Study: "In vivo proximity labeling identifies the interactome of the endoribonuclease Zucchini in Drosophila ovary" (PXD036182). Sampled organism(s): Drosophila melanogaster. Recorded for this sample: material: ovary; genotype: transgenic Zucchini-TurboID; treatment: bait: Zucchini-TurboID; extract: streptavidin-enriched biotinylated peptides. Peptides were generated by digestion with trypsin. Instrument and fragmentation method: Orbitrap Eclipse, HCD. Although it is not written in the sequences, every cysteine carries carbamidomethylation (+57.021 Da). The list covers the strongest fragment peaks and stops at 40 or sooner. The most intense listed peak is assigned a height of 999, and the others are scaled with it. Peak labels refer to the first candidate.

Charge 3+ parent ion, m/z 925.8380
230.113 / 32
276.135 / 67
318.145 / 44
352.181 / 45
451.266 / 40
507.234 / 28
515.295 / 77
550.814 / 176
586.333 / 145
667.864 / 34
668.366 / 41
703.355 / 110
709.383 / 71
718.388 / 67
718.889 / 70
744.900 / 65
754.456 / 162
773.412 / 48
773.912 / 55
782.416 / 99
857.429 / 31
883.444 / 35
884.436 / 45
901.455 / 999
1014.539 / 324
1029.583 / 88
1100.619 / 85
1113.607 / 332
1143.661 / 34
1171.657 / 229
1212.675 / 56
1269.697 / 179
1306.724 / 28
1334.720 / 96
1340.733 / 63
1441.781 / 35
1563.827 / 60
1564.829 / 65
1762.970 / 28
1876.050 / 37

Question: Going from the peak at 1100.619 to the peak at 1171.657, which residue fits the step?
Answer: The gap comes to 71.038. The residue that fits is alanine (A), residue mass 71.037.

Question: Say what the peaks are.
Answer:
901.455	y8
1113.607	y10
1014.539	y9
1171.657	b11
1269.697	y12
550.814	b10++
754.456	b7
586.333	b11++
703.355	y6
782.416	b15++
1334.720	b12
1029.583	b9
1100.619	b10
515.295	b9++
709.383	b13-H2O++
718.889	b13++ isotope
718.388	b13++
276.135	int(FQ)
1564.829	b15 isotope
744.900	b14-H2O++
1340.733	y13
1563.827	b15
1212.675	y11
773.912	b15-H2O++ isotope
773.412	b15-H2O++
352.181	y6++
884.436	y8-NH3
668.366	b12++ isotope
451.266	b8++
883.444	y8-H2O
1441.781	y14
667.864	b12++
1143.661	a11
230.113	int(TAG)
1306.724	a12
507.234	y4

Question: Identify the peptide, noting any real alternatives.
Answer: RVNLTGIFQAAYTAGVVLPTPVATCR - very strong

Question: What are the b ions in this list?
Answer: b7, b8, b9, b10, b11, b12, b13 and b15.